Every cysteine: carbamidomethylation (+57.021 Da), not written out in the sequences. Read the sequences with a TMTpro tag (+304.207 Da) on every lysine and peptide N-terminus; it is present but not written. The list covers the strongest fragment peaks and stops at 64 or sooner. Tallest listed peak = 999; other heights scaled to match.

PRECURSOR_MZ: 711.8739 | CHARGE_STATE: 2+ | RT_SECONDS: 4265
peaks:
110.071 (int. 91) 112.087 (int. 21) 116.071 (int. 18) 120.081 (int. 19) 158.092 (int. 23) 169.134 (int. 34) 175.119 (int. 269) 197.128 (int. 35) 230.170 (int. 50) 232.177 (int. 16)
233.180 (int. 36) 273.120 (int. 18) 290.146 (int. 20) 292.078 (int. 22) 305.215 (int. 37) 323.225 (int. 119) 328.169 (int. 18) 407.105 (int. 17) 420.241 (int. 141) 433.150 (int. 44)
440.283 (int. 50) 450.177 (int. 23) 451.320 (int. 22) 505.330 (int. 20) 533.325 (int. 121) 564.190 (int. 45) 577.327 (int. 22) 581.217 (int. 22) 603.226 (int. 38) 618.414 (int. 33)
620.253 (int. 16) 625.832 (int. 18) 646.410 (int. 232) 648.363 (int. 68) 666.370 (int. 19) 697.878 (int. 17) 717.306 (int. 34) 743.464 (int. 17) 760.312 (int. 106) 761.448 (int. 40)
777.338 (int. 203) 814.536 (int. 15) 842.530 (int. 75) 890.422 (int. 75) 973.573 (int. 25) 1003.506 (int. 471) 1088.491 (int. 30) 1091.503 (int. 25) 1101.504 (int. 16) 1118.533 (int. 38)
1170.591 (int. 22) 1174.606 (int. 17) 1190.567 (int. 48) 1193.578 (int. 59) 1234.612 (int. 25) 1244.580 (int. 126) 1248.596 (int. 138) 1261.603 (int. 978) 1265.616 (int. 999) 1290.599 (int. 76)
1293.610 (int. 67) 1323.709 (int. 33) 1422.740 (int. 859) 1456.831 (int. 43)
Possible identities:
1. DLLPVMCDR, probability 99%
Formula: C54[13C]7H104N14[15N]2O18S2 | Mass error: +0.1 ppm | Share of listed intensity explained: 46% | Cleavages seen: 8 of 8 | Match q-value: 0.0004 | Protein: Ubiquitin carboxyl-terminal hydrolase 7 (Usp7, Q4VSI4) | Measured neutral mass: 1421.733 Da | Stretches of unproven order: none
Explained peaks: 112.09 (immonium R-NH3), 158.09 (y1-NH3+), 175.12 (y1+), 273.12 (y2-NH3+), 290.15 (y2+), 305.22 (cleaved tag), 328.17 (int PVM), 407.11 (int MCD), 420.24 (b1+), 433.15 (y3-NH3+), 450.18 (y3+), 505.33 (a2+), 533.33 (b2+), 564.19 (y4-NH3+), 581.22 (y4+), 603.23 (int PVMCD), 618.41 (a3+), 646.41 (b3+), 743.46 (b4+), 760.31 (y6-NH3+), 777.34 (y6+), 814.54 (a5+), 842.53 (b5+), 890.42 (y7+), 973.57 (b6+), 1003.51 (y8+), 1422.74 (p+)

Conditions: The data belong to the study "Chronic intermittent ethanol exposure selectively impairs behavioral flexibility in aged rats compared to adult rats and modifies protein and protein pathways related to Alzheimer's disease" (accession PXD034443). Biological source: Rattus norvegicus. Recorded for this sample: material: hippocampus; time: aged (70 weeks old at start); tmt mix: ethanol gavage and water gavage rats; fraction: 2. The proteins were cleaved with trypsin. Instrument = Q Exactive HF.